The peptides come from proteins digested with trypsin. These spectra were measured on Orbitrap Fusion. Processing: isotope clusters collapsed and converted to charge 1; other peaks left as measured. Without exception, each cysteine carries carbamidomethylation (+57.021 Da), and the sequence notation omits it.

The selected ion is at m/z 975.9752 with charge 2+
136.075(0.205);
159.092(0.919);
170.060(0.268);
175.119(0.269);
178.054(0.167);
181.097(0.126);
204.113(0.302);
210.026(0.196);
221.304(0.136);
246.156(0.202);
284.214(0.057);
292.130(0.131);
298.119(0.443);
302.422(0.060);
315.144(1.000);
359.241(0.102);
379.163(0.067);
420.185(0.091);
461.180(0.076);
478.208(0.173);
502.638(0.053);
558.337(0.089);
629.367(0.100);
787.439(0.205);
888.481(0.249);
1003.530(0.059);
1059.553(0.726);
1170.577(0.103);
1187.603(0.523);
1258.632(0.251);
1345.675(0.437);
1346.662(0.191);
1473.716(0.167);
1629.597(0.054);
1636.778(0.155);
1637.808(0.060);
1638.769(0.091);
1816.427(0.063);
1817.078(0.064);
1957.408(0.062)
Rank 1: WQYQSAQGNTGTAAQIAR [near certain]
PTMs: none | Elemental formula: C83H127N27O28 | Monoisotopic mass: 1949.9344 Da | Error: +0.7 ppm | Share of listed intensity explained: 76% | Backbone bonds with an ion: 13 of 17 | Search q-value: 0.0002 | Precursor neutral mass: 1949.936 Da
Fragment matches: imm. Y at 136.075; imm. W at 159.092; y1 at 175.119; y2 at 246.156; int. QY at 292.130; b2-NH3 at 298.119; b2 at 315.144; y3 at 359.241; int. QYQ at 420.185; b3-NH3 at 461.180; b3 at 478.208; y5 at 558.337; y6 at 629.367; y8 at 787.439; y9 at 888.481; y11 at 1059.553; y12-NH3 at 1170.577; y12 at 1187.603; y13 at 1258.632; y14 at 1345.675; y15 at 1473.716; y16 at 1636.778